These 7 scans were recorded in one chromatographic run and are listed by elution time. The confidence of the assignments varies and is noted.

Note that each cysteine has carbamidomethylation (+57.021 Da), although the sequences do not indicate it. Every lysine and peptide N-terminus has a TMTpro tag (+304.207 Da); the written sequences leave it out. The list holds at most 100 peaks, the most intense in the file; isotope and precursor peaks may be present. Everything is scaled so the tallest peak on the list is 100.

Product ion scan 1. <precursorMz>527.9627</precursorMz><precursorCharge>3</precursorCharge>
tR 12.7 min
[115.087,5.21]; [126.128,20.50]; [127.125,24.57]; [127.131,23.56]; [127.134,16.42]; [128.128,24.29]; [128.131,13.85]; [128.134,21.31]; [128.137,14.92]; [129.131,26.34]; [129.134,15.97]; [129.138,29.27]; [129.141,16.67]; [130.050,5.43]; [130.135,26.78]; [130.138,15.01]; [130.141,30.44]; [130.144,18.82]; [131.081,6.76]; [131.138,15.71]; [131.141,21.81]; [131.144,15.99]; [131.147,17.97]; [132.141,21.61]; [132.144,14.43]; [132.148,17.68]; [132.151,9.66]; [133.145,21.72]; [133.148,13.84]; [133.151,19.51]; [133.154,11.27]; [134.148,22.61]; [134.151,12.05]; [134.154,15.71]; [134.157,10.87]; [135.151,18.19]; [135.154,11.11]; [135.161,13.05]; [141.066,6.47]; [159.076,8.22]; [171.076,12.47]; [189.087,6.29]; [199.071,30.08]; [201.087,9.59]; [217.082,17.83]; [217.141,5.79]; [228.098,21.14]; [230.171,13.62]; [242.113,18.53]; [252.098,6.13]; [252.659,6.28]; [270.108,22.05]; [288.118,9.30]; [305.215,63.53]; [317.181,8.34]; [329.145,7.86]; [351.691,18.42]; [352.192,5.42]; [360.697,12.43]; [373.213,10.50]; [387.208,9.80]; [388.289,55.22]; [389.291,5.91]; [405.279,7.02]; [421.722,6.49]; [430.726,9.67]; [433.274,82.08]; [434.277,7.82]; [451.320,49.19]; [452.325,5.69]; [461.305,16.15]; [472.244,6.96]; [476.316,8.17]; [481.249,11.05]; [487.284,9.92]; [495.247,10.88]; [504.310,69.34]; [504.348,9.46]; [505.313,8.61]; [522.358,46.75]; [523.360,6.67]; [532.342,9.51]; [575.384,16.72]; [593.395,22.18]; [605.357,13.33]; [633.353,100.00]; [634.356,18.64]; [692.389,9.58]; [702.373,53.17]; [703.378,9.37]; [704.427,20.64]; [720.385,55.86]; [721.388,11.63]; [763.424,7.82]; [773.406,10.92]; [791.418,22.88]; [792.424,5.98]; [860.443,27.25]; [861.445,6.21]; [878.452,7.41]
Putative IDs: {"QAESASE(-h2o)AAK": 0.45, "QAESAS(-h2o)EAAK": 0.40}
The site of the modification is ambiguous.
Protein: B-cell receptor-associated protein 31 (BCAP31, P51572)
Measured neutral mass: 1580.866 Da
Fragment matches for the first candidate:
* 126.128 = reporter ion
* 127.125 = reporter ion
* 127.131 = reporter ion
* 127.134 = reporter ion
* 128.128 = reporter ion
* 128.131 = reporter ion
* 128.134 = reporter ion
* 128.137 = reporter ion
* 129.131 = reporter ion
* 129.134 = reporter ion
* 129.138 = reporter ion
* 129.141 = reporter ion
* 130.135 = reporter ion
* 130.138 = reporter ion
* 130.141 = reporter ion
* 130.144 = reporter ion
* 131.081 = int(SA-CO)
* 131.138 = reporter ion
* 131.141 = reporter ion
* 131.144 = reporter ion
* 131.147 = reporter ion
* 132.141 = reporter ion
* 132.144 = reporter ion
* 132.148 = reporter ion
* 132.151 = reporter ion
* 133.145 = reporter ion
* 133.148 = reporter ion
* 133.151 = reporter ion
* 133.154 = reporter ion
* 134.148 = reporter ion
* 134.151 = reporter ion
* 134.154 = reporter ion
* 134.157 = reporter ion
* 135.151 = reporter ion
* 135.154 = reporter ion
* 135.161 = reporter ion
* 141.066 = int(SA-H2O)
* 159.076 = int(SA)
* 171.076 = int(SE(-h2o)-CO)
* 189.087 = int(ES-CO)
* 199.071 = int(SE(-h2o))
* 201.087 = int(AE)
* 217.082 = int(ES)
* 252.098 = int(ASE(-h2o)-H2O)
* 270.108 = int(ASE(-h2o))
* 288.118 = int(AES)
* 305.215 = intact tag
* 317.181 = y7 3+
* 405.279 = a1
* 433.274 = b1
* 434.277 = b1 13C
* 451.320 = y1
* 452.325 = y1 13C
* 476.316 = a2
* 487.284 = b2-NH3
* 504.310 = b2
* 504.348 = y2-H2O
* 505.313 = b2 13C
* 522.358 = y2
* 523.360 = y2 13C
* 575.384 = y3-H2O
* 593.395 = y3
* 605.357 = a3
* 633.353 = b3
* 634.356 = b3 13C
* 692.389 = a4
* 702.373 = b4-H2O
* 703.378 = b4-H2O 13C
* 704.427 = y4
* 720.385 = b4
* 721.388 = b4 13C
* 763.424 = a5
* 773.406 = b5-H2O
* 791.418 = b5
* 792.424 = b5 13C
* 860.443 = b6-H2O
* 861.445 = b6-H2O 13C
* 878.452 = b6

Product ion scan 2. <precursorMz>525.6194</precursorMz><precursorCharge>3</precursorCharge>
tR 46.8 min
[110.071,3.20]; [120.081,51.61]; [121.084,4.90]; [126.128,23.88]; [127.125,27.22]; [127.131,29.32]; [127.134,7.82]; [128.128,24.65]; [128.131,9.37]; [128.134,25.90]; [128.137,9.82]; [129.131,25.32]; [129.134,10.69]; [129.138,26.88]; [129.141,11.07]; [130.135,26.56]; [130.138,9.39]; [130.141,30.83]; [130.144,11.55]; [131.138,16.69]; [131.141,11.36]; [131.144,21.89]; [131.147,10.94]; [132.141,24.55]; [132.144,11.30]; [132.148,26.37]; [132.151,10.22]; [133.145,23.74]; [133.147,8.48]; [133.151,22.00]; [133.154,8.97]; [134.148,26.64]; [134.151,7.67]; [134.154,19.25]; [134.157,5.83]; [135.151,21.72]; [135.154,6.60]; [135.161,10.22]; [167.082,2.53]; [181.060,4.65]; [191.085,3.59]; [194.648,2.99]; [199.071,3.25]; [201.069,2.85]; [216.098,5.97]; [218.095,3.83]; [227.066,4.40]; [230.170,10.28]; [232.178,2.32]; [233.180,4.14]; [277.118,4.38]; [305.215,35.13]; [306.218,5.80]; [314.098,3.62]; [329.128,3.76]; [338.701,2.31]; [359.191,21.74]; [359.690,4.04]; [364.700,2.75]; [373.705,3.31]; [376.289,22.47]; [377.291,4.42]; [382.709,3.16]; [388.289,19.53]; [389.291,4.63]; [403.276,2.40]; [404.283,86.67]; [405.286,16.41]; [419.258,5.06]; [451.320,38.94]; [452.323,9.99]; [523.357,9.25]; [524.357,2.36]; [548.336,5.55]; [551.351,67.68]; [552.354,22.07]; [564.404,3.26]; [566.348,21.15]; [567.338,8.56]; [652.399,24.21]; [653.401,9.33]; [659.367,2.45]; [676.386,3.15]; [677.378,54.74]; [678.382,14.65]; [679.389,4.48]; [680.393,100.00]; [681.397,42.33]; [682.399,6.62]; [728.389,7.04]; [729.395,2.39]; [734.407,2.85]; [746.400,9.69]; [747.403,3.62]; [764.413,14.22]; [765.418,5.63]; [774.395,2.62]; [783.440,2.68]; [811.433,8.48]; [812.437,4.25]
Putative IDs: {"VFEMSQ(-nh3)DK": 0.75, "something unlisted": 0.25}
Measured neutral mass: 1573.836 Da
Fragment matches:
* 120.081 = imm. F
* 121.084 = imm. F 13C
* 126.128 = reporter ion
* 127.125 = reporter ion
* 127.131 = reporter ion
* 127.134 = reporter ion
* 128.128 = reporter ion
* 128.131 = reporter ion
* 128.134 = reporter ion
* 128.137 = reporter ion
* 129.131 = reporter ion
* 129.134 = reporter ion
* 129.138 = reporter ion
* 129.141 = reporter ion
* 130.135 = reporter ion
* 130.138 = reporter ion
* 130.141 = reporter ion
* 130.144 = reporter ion
* 131.138 = reporter ion
* 131.141 = reporter ion
* 131.144 = reporter ion
* 131.147 = reporter ion
* 132.141 = reporter ion
* 132.144 = reporter ion
* 132.148 = reporter ion
* 132.151 = reporter ion
* 133.145 = reporter ion
* 133.147 = reporter ion
* 133.151 = reporter ion
* 133.154 = reporter ion
* 134.148 = reporter ion
* 134.151 = reporter ion
* 134.154 = reporter ion
* 134.157 = reporter ion
* 135.151 = reporter ion
* 135.154 = reporter ion
* 135.161 = reporter ion
* 181.060 = int(SQ(-nh3)-H2O)
* 199.071 = int(SQ(-nh3))
* 227.066 = int(Q(-nh3)D)
* 277.118 = int(FE)
* 305.215 = intact tag
* 306.218 = intact tag 13C
* 314.098 = int(SQ(-nh3)D)
* 373.705 = y4-H2O 2+
* 376.289 = a1
* 377.291 = a1 13C
* 382.709 = y4 2+
* 404.283 = b1
* 405.286 = b1 13C
* 451.320 = y1
* 452.323 = y1 13C
* 523.357 = a2
* 524.357 = a2 13C
* 548.336 = y2-H2O
* 551.351 = b2
* 552.354 = b2 13C
* 566.348 = y2
* 652.399 = a3
* 653.401 = a3 13C
* 659.367 = y3-H2O
* 677.378 = y3
* 678.382 = y3 13C
* 679.389 = y3 13C2
* 680.393 = b3
* 681.397 = b3 13C
* 682.399 = b3 13C2
* 746.400 = y4-H2O
* 747.403 = y4-H2O 13C
* 764.413 = y4
* 765.418 = y4 13C
* 783.440 = a4
* 811.433 = b4
* 812.437 = b4 13C

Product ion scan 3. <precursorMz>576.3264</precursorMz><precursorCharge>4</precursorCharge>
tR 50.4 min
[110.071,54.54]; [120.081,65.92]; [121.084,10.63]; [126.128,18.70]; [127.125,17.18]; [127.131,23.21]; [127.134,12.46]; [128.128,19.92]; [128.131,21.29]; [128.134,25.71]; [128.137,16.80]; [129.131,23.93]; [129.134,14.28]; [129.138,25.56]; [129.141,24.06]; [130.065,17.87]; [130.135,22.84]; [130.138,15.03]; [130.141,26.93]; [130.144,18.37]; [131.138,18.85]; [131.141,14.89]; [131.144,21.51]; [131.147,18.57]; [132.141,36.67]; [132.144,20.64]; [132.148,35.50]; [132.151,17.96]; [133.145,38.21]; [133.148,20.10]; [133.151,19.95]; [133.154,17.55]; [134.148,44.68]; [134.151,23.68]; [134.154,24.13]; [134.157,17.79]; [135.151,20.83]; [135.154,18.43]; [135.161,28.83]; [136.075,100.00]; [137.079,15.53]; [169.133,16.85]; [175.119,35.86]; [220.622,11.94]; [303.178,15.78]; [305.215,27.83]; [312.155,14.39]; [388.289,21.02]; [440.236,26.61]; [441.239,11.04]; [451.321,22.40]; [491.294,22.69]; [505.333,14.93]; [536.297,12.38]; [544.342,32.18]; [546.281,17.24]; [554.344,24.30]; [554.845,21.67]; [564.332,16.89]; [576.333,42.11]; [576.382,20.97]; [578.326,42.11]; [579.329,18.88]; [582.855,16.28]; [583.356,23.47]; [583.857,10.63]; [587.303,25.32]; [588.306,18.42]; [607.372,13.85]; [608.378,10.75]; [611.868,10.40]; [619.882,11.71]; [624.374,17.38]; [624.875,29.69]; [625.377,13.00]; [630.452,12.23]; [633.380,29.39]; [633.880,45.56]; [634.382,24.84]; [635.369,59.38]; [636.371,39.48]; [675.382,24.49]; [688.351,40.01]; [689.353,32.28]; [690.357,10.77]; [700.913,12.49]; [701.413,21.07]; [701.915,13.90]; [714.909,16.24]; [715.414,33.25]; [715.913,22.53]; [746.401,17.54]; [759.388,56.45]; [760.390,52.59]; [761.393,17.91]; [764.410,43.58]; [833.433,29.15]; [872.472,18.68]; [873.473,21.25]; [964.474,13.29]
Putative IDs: {"WSPKGTYLATFHQR as its M+2 isotope": 0.99}
Modifications: only the fixed ones
Cleavages seen: 13 of 13
Protein: Eukaryotic translation initiation factor 3 subunit B (EIF3B, P55884)
Measured neutral mass: 2301.276 Da (M+2 peak)
Fragment matches:
* 110.071 = imm. H
* 120.081 = imm. F
* 121.084 = imm. F 13C
* 126.128 = reporter ion
* 127.125 = reporter ion
* 127.131 = reporter ion
* 127.134 = reporter ion
* 128.128 = reporter ion
* 128.131 = reporter ion
* 128.134 = reporter ion
* 128.137 = reporter ion
* 129.131 = reporter ion
* 129.134 = reporter ion
* 129.138 = reporter ion
* 129.141 = reporter ion
* 130.135 = reporter ion
* 130.138 = reporter ion
* 130.141 = reporter ion
* 130.144 = reporter ion
* 131.138 = reporter ion
* 131.141 = reporter ion
* 131.144 = reporter ion
* 131.147 = reporter ion
* 132.141 = reporter ion
* 132.144 = reporter ion
* 132.148 = reporter ion
* 132.151 = reporter ion
* 133.145 = reporter ion
* 133.148 = reporter ion
* 133.151 = reporter ion
* 133.154 = reporter ion
* 134.148 = reporter ion
* 134.151 = reporter ion
* 134.154 = reporter ion
* 134.157 = reporter ion
* 135.151 = reporter ion
* 135.154 = reporter ion
* 135.161 = reporter ion
* 136.075 = imm. Y
* 137.079 = imm. Y 13C
* 175.119 = y1
* 220.622 = y3 2+
* 303.178 = y2
* 305.215 = intact tag
* 440.236 = y3
* 441.239 = y3 13C
* 491.294 = b1
* 554.344 = b4 2+
* 554.845 = b4 2+ 13C
* 578.326 = b2
* 579.329 = b2 13C
* 582.855 = b5 2+
* 583.356 = b5 2+ 13C
* 583.857 = b5 2+ 13C2
* 587.303 = y4
* 588.306 = y4 13C
* 624.374 = b6-H2O 2+
* 624.875 = b6-H2O 2+ 13C
* 625.377 = b6-H2O 2+ 13C2
* 633.380 = b6 2+
* 633.880 = b6 2+ 13C
* 634.382 = b6 2+ 13C2
* 675.382 = b3
* 688.351 = y5
* 689.353 = y5 13C
* 690.357 = y5 13C2
* 714.909 = b7 2+
* 715.414 = b7 2+ 13C
* 715.913 = b7 2+ 13C2
* 759.388 = y6
* 760.390 = y6 13C
* 761.393 = y6 13C2
* 872.472 = y7
* 873.473 = y7 13C

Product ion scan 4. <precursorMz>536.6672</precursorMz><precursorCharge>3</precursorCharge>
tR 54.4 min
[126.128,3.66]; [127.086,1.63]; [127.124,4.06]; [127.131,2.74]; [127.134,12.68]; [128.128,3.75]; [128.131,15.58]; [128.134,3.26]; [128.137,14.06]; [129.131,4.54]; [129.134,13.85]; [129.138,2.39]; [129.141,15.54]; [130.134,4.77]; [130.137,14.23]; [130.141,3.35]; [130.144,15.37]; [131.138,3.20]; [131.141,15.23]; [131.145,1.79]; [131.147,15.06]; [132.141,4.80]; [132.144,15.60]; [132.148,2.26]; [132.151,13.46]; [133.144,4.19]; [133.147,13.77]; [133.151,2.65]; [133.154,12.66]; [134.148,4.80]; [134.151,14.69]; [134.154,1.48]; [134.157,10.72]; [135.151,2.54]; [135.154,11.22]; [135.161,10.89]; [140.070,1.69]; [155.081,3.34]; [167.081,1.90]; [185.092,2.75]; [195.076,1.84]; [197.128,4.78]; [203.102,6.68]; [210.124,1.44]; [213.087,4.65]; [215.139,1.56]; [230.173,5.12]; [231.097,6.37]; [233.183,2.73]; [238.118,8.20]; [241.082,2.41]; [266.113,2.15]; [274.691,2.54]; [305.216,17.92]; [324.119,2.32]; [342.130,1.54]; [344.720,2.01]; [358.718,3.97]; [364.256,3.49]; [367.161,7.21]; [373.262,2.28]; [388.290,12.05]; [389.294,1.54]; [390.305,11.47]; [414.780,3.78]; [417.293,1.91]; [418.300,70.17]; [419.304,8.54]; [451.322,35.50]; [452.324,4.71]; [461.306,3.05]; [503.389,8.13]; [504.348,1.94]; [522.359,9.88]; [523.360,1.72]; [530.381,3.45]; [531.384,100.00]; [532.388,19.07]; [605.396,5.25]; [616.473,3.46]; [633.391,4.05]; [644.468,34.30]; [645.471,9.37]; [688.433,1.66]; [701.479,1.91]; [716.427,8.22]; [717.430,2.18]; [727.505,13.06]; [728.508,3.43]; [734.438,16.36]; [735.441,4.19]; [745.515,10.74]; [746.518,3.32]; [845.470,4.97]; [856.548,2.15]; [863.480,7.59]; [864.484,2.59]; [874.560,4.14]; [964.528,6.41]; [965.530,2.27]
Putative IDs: {"LIITEET(-h2o)AK": 0.80, "LIITEE(-h2o)TAK": 0.10}
The site of the modification is ambiguous.
Protein: Phenylalanine--tRNA ligase beta subunit (FARSB, Q9NSD9)
Measured neutral mass: 1606.980 Da
Fragment matches for the first candidate:
* 126.128 = reporter ion
* 127.086 = int(T(-h2o)A-CO)
* 127.124 = reporter ion
* 127.131 = reporter ion
* 127.134 = reporter ion
* 128.128 = reporter ion
* 128.131 = reporter ion
* 128.134 = reporter ion
* 128.137 = reporter ion
* 129.131 = reporter ion
* 129.134 = reporter ion
* 129.138 = reporter ion
* 129.141 = reporter ion
* 130.134 = reporter ion
* 130.137 = reporter ion
* 130.141 = reporter ion
* 130.144 = reporter ion
* 131.138 = reporter ion
* 131.141 = reporter ion
* 131.145 = reporter ion
* 131.147 = reporter ion
* 132.141 = reporter ion
* 132.144 = reporter ion
* 132.148 = reporter ion
* 132.151 = reporter ion
* 133.144 = reporter ion
* 133.147 = reporter ion
* 133.151 = reporter ion
* 133.154 = reporter ion
* 134.148 = reporter ion
* 134.151 = reporter ion
* 134.154 = reporter ion
* 134.157 = reporter ion
* 135.151 = reporter ion
* 135.154 = reporter ion
* 135.161 = reporter ion
* 155.081 = int(T(-h2o)A)
* 185.092 = int(ET(-h2o)-CO)
* 195.076 = int(ET(-h2o)-H2O)
* 197.128 = int(IT-H2O)
* 203.102 = int(TE-CO)
* 213.087 = int(ET(-h2o))
* 215.139 = int(IT)
* 231.097 = int(TE)
* 305.216 = intact tag
* 324.119 = int(EET(-h2o)-H2O)
* 342.130 = int(EET(-h2o))
* 358.718 = y4-H2O 2+
* 390.305 = a1
* 418.300 = b1
* 419.304 = b1 13C
* 451.322 = y1
* 452.324 = y1 13C
* 503.389 = a2
* 504.348 = y2-H2O
* 522.359 = y2
* 523.360 = y2 13C
* 531.384 = b2
* 532.388 = b2 13C
* 605.396 = y3
* 616.473 = a3
* 644.468 = b3
* 645.471 = b3 13C
* 716.427 = y4-H2O
* 717.430 = y4-H2O 13C
* 727.505 = b4-H2O
* 728.508 = b4-H2O 13C
* 734.438 = y4
* 735.441 = y4 13C
* 745.515 = b4
* 746.518 = b4 13C
* 845.470 = y5-H2O
* 856.548 = b5-H2O
* 863.480 = y5
* 864.484 = y5 13C
* 874.560 = b5
* 964.528 = y6
* 965.530 = y6 13C

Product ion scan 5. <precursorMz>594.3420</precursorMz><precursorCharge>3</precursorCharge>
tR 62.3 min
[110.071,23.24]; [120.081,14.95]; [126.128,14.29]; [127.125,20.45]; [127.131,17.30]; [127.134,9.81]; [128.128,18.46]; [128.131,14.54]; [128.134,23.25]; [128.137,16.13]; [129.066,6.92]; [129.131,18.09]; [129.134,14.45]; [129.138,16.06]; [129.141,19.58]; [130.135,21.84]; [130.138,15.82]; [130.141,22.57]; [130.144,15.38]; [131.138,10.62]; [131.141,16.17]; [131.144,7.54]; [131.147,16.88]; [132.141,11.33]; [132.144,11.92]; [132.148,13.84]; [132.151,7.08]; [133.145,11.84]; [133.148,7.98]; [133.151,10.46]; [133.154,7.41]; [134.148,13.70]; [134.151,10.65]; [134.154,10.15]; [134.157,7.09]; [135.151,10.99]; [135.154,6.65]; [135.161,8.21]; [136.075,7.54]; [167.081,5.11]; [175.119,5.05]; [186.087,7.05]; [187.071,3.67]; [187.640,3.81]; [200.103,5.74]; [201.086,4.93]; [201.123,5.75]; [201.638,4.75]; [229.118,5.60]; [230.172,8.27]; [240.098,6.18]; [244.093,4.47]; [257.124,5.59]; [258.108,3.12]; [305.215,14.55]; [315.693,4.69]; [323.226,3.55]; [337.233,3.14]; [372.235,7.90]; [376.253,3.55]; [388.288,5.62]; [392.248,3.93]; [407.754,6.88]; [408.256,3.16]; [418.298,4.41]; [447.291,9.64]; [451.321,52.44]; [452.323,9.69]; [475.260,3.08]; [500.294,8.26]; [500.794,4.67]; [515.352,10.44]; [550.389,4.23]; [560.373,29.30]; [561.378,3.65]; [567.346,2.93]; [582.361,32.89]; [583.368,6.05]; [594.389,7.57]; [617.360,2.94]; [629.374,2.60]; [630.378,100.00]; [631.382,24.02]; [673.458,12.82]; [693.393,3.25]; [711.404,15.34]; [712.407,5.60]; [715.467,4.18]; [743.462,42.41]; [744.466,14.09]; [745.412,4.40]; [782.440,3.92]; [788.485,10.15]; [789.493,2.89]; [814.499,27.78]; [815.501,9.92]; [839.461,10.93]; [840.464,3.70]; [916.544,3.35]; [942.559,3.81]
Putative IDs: {"PLDLAQGAEMK": 0.99}
Modifications: only the fixed ones
Precursor mass error: -0.5 ppm
Cleavages seen: 9 of 10
Protein: Oxysterol-binding protein-related protein 1 (OSBPL1A, Q9BXW6)
Measured neutral mass: 1780.004 Da
Fragment matches:
* 126.128 = reporter ion
* 127.125 = reporter ion
* 127.131 = reporter ion
* 127.134 = reporter ion
* 128.128 = reporter ion
* 128.131 = reporter ion
* 128.134 = reporter ion
* 128.137 = reporter ion
* 129.066 = int(GA)
* 129.131 = reporter ion
* 129.134 = reporter ion
* 129.138 = reporter ion
* 129.141 = reporter ion
* 130.135 = reporter ion
* 130.138 = reporter ion
* 130.141 = reporter ion
* 130.144 = reporter ion
* 131.138 = reporter ion
* 131.141 = reporter ion
* 131.144 = reporter ion
* 131.147 = reporter ion
* 132.141 = reporter ion
* 132.144 = reporter ion
* 132.148 = reporter ion
* 132.151 = reporter ion
* 133.145 = reporter ion
* 133.148 = reporter ion
* 133.151 = reporter ion
* 133.154 = reporter ion
* 134.148 = reporter ion
* 134.151 = reporter ion
* 134.154 = reporter ion
* 134.157 = reporter ion
* 135.151 = reporter ion
* 135.154 = reporter ion
* 135.161 = reporter ion
* 186.087 = int(QG)
* 200.103 = int(AQ)
* 201.086 = int(AE)
* 201.123 = int(LD-CO)
* 229.118 = int(LD)
* 240.098 = int(GAE-H2O)
* 257.124 = int(AQG)
* 258.108 = int(GAE)
* 305.215 = intact tag
* 451.321 = y1
* 452.323 = y1 13C
* 475.260 = y6-H2O 2+
* 515.352 = b2
* 582.361 = y2
* 583.368 = y2 13C
* 630.378 = b3
* 631.382 = b3 13C
* 693.393 = y3-H2O
* 711.404 = y3
* 712.407 = y3 13C
* 715.467 = a4
* 743.462 = b4
* 744.466 = b4 13C
* 782.440 = y4
* 814.499 = b5
* 815.501 = b5 13C
* 839.461 = y5
* 840.464 = y5 13C
* 942.559 = b6

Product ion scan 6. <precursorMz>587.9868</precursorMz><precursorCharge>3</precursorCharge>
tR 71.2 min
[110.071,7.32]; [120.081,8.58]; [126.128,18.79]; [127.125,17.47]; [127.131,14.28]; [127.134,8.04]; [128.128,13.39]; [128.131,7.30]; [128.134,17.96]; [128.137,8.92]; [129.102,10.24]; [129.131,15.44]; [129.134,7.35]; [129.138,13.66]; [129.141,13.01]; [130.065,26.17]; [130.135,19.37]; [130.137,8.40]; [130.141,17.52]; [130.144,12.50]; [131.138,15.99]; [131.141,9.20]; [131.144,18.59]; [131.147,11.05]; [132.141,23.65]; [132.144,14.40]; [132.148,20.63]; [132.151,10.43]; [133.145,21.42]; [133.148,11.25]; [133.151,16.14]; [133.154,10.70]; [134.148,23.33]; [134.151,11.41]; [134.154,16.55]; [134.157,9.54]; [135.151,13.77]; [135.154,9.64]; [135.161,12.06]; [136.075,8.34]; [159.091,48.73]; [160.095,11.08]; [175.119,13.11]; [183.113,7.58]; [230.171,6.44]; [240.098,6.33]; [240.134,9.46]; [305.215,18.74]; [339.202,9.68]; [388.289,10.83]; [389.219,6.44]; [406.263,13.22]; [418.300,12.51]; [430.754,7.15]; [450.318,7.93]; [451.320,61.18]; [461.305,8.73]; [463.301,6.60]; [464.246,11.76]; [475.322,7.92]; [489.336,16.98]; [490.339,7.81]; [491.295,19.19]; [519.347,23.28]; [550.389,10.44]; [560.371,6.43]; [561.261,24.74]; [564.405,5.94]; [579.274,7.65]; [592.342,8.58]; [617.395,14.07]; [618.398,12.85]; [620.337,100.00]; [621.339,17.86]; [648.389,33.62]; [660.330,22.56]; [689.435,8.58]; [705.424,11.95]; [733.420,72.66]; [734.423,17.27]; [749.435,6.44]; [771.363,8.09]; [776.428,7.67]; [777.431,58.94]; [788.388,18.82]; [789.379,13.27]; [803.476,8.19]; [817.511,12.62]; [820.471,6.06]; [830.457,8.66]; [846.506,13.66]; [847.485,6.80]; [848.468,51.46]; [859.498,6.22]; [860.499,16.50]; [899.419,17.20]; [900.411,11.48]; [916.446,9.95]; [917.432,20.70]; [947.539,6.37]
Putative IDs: {"WELLQQVDT(-h2o)STR": 0.30, "WELLQQVDTST(-h2o)R": 0.30, "WELLQQVDTS(-h2o)TR": 0.20, "WELLQQVD(-h2o)TSTR": 0.10}
The site of the modification is ambiguous.
Protein: Keratin, type II cytoskeletal 1 (KRT1, P04264)
Measured neutral mass: 1760.939 Da
Fragment matches for the first candidate:
* 126.128 = reporter ion
* 127.125 = reporter ion
* 127.131 = reporter ion
* 127.134 = reporter ion
* 128.128 = reporter ion
* 128.131 = reporter ion
* 128.134 = reporter ion
* 128.137 = reporter ion
* 129.131 = reporter ion
* 129.134 = reporter ion
* 129.138 = reporter ion
* 129.141 = reporter ion
* 130.135 = reporter ion
* 130.137 = reporter ion
* 130.141 = reporter ion
* 130.144 = reporter ion
* 131.138 = reporter ion
* 131.141 = reporter ion
* 131.144 = reporter ion
* 131.147 = reporter ion
* 132.141 = reporter ion
* 132.144 = reporter ion
* 132.148 = reporter ion
* 132.151 = reporter ion
* 133.145 = reporter ion
* 133.148 = reporter ion
* 133.151 = reporter ion
* 133.154 = reporter ion
* 134.148 = reporter ion
* 134.151 = reporter ion
* 134.154 = reporter ion
* 134.157 = reporter ion
* 135.151 = reporter ion
* 135.154 = reporter ion
* 135.161 = reporter ion
* 159.091 = imm. W
* 160.095 = imm. W 13C
* 175.119 = y1
* 305.215 = intact tag
* 463.301 = a1
* 491.295 = b1
* 561.261 = y5
* 592.342 = a2
* 620.337 = b2
* 621.339 = b2 13C
* 660.330 = y6
* 705.424 = a3
* 733.420 = b3
* 734.423 = b3 13C
* 771.363 = y7-NH3
* 788.388 = y7
* 846.506 = b4
* 899.419 = y8-NH3
* 916.446 = y8

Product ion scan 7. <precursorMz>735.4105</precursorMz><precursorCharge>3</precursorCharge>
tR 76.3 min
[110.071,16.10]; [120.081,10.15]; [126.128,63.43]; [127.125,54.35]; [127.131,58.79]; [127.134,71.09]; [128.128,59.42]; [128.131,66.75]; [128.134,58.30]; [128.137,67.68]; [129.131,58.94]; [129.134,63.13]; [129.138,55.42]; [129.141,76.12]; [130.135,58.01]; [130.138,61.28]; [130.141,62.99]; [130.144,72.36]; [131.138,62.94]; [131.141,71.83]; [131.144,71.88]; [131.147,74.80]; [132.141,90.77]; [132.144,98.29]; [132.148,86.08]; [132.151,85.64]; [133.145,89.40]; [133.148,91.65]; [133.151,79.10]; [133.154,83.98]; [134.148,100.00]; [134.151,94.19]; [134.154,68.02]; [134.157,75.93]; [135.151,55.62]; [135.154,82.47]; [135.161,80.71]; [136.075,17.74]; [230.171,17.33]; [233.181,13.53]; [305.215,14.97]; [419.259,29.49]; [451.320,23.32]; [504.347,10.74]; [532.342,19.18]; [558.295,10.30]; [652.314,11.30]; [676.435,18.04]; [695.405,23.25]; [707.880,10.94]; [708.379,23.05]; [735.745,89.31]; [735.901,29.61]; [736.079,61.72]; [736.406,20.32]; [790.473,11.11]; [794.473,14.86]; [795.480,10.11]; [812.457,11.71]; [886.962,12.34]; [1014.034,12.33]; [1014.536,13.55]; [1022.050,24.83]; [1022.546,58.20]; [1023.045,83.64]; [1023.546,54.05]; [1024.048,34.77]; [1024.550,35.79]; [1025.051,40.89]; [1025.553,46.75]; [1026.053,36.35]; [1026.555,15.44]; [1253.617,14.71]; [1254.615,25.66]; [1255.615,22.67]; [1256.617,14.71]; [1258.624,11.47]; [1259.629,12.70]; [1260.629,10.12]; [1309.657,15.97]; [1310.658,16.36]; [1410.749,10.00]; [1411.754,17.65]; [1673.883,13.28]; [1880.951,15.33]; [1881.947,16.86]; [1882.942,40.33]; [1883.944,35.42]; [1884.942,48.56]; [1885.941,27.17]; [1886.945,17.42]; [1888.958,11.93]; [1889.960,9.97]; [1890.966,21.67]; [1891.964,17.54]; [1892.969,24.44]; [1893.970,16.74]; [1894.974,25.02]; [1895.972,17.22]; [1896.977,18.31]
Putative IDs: {"NIYVLQELDNPGAK + a sodium ion in place of a proton (+21.982 Da) (site open)": 0.90}
Protein: X-ray repair cross-complementing protein 6 (XRCC6, P12956)
Measured neutral mass: 2203.210 Da
Fragment matches:
* 126.128 = reporter ion
* 127.125 = reporter ion
* 127.131 = reporter ion
* 127.134 = reporter ion
* 128.128 = reporter ion
* 128.131 = reporter ion
* 128.134 = reporter ion
* 128.137 = reporter ion
* 129.131 = reporter ion
* 129.134 = reporter ion
* 129.138 = reporter ion
* 129.141 = reporter ion
* 130.135 = reporter ion
* 130.138 = reporter ion
* 130.141 = reporter ion
* 130.144 = reporter ion
* 131.138 = reporter ion
* 131.141 = reporter ion
* 131.144 = reporter ion
* 131.147 = reporter ion
* 132.141 = reporter ion
* 132.144 = reporter ion
* 132.148 = reporter ion
* 132.151 = reporter ion
* 133.145 = reporter ion
* 133.148 = reporter ion
* 133.151 = reporter ion
* 133.154 = reporter ion
* 134.148 = reporter ion
* 134.151 = reporter ion
* 134.154 = reporter ion
* 134.157 = reporter ion
* 135.151 = reporter ion
* 135.154 = reporter ion
* 135.161 = reporter ion
* 136.075 = imm. Y
* 305.215 = intact tag
* 419.259 = b1
* 451.320 = y1
* 504.347 = a2
* 532.342 = b2
* 676.435 = y4
* 695.405 = b3
* 790.473 = y5
* 794.473 = b4
* 795.480 = b4 13C
* 1410.749 = y10

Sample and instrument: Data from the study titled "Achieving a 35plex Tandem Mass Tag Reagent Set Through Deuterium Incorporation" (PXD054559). Derived from Homo sapiens. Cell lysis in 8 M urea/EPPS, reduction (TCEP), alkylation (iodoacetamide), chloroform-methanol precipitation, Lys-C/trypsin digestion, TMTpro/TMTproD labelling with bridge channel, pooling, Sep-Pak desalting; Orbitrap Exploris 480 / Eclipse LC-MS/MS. Sample conditions: material: cells. Protease used: trypsin. Fragmentation by HCD.